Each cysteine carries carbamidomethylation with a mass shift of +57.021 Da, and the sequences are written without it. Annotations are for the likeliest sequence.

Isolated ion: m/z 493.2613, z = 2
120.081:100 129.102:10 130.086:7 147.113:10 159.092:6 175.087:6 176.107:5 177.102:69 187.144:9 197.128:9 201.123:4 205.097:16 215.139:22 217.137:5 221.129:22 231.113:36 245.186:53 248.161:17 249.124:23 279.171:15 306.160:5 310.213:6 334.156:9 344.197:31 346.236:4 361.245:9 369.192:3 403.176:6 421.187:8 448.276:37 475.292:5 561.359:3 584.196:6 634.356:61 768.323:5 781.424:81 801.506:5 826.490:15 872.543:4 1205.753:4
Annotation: 120.08 [immonium F], 129.10 [y1-H2O+], 130.09 [y1-NH3+], 147.11 [y1+], 159.09 [immonium W], 177.10 [a2+], 187.14 [int LT-CO], 197.13 [int LT-H2O], 201.12 [int SL], 205.10 [b2+], 215.14 [int LT], 248.16 [y2+], 334.16 [b3-H2O+], 361.25 [y3+], 403.18 [int FWS-H2O], 421.19 [int FWS], 448.28 [y4+], 634.36 [y5+], 781.42 [y6+]
Sequence: GFFWSLTK
Certainty: confident
Elemental formula: C50H68N10O11
Error: +1.2 ppm
Share of listed intensity explained: 65%
Backbone bonds with an ion: 6 of 7

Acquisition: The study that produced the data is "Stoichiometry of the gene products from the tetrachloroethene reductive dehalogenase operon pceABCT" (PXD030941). Peptides were generated by digestion with trypsin. Spectra from Orbitrap Exploris 480.